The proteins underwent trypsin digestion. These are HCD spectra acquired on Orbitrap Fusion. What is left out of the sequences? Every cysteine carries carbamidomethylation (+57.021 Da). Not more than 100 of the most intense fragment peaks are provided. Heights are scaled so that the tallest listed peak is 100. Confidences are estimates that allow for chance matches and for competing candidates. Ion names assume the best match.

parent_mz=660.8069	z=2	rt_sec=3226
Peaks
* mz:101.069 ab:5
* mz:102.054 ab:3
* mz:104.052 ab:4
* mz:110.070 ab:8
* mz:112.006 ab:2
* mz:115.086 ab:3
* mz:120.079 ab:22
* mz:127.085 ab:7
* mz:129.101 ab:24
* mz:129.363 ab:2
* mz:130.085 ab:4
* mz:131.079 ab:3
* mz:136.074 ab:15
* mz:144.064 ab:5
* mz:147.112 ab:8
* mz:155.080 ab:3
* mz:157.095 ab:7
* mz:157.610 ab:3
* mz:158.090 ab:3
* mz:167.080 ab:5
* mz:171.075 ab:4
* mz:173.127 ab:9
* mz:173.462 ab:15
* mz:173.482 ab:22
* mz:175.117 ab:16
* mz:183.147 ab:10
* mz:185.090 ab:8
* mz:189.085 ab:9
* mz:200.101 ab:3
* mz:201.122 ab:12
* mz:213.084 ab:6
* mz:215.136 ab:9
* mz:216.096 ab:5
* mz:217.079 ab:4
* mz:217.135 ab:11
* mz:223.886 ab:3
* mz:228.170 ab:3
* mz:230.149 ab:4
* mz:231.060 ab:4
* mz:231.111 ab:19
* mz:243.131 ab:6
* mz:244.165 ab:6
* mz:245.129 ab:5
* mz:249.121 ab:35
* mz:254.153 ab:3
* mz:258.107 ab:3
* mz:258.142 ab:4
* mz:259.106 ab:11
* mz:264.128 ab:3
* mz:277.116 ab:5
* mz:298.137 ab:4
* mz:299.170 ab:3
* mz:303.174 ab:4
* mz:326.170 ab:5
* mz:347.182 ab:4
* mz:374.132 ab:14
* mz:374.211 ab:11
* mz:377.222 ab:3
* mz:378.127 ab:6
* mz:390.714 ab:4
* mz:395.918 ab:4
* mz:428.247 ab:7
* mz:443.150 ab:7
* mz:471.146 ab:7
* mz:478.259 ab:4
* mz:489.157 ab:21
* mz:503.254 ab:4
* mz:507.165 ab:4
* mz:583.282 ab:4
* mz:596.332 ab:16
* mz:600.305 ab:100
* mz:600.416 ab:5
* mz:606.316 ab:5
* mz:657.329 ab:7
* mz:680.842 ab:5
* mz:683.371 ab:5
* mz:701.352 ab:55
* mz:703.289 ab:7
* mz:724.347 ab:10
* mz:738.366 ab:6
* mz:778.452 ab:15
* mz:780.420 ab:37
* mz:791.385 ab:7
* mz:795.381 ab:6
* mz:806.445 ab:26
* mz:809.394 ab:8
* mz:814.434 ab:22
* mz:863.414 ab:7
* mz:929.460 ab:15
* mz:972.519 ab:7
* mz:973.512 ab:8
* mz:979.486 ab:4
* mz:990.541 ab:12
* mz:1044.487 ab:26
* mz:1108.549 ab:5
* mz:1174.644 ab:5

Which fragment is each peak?
101.069 Q immonium, 102.054 a1+, 120.079 F immonium, 158.090 y1-NH3+, 175.117 y1+, 200.101 internal AQ, 215.136 internal LT, 231.060 internal DD, 249.121 a2+, 259.106 b2-H2O+, 277.116 b2+, 298.137 internal PEA, 303.174 y2+, 374.132 b3-H2O+, 374.211 y3+, 378.127 internal FDD, 489.157 b4-H2O+, 503.254 y4+, 507.165 b4+, 583.282 y5-NH3+, 600.305 y5+, 701.352 y6+, 703.289 b6-H2O+, 814.434 y7+, 929.460 y8+, 1044.487 y9+

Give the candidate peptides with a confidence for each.
EFDDLTPEAQR
Chance of being right: 0.99